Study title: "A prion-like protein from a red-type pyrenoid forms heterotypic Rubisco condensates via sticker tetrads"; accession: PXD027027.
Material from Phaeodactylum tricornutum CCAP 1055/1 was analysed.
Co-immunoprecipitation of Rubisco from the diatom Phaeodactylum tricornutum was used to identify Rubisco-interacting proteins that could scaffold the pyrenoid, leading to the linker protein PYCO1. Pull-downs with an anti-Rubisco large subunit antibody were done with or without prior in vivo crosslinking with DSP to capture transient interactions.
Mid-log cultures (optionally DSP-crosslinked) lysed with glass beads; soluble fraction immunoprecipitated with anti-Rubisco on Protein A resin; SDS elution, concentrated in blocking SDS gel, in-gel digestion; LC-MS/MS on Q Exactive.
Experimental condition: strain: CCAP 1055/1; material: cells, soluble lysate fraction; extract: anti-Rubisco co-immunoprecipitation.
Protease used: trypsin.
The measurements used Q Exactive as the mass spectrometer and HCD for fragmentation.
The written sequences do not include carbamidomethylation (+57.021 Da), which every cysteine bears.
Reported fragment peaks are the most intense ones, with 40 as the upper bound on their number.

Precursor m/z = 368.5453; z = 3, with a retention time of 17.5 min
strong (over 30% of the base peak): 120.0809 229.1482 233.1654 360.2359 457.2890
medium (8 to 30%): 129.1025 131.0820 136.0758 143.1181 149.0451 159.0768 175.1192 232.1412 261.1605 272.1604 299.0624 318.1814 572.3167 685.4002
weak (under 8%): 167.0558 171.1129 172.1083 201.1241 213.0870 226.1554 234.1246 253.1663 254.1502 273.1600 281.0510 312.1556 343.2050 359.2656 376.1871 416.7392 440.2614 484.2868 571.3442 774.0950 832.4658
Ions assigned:
m/z 175.1192: y1
m/z 232.1412: y2
m/z 360.2359: y3
m/z 457.2890: y4
m/z 229.1482: y4 2+
m/z 572.3167: y5
m/z 685.4002: y6
m/z 343.2050: y6 2+
m/z 832.4658: y7
m/z 416.7392: y7 2+
m/z 159.0768: b2
m/z 272.1604: b3
m/z 172.1083: y3-NH3 2+
m/z 440.2614: y4-NH3
m/z 254.1502: b3-H2O
m/z 131.0820: a2
m/z 143.1181: int GL-CO
m/z 171.1129: int GL
m/z 213.0870: int DP
m/z 226.1554: int PK
m/z 233.1654: int LF-CO
m/z 261.1605: int LF
m/z 318.1814: int GLF
m/z 376.1871: int FLD
m/z 120.0809: immonium F
Suggested sequence: TGLFLDPKGR
How sure: almost certain, 99%
Competing matches: none
Modified residues: none
Theoretical neutral mass: 1102.6135 Da
Mass error: +0.5 ppm
Matched intensity: 83%
Bond coverage: 8 of 9
Protein match: Oxygen-evolving enhancer protein 1 (PsbO, B7FZ96)
Location: 212-221
Protein's organism: Phaeodactylum tricornutum
Measured neutral mass: 1102.614 Da
Order not fixed by the main ion series: T1-G2